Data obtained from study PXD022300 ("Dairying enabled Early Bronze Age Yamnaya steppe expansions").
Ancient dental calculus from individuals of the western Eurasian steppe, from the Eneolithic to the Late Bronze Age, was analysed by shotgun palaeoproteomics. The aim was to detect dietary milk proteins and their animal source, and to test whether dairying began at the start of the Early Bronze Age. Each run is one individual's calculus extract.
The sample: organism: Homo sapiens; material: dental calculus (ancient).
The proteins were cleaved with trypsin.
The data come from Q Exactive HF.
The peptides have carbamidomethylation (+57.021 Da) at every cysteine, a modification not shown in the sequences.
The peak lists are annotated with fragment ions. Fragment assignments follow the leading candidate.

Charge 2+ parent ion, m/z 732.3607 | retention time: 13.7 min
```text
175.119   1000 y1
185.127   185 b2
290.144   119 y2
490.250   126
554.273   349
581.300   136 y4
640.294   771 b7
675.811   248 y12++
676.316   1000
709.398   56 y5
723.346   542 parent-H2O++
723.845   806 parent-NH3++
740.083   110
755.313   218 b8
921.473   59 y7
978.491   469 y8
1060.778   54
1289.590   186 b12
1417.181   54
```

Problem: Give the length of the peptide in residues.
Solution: Its length is 13 residues.

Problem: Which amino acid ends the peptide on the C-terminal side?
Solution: Arginine (R).

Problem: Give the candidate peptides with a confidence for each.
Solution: LAGEDGPDKYKDR (0.98)

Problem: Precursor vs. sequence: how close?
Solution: The mass error is +1.1 ppm, as the calculated m/z is 732.3599.

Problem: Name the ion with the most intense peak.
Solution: The peak at m/z 175.119 is the ion y1, which here means the last residue (R), charge 1+.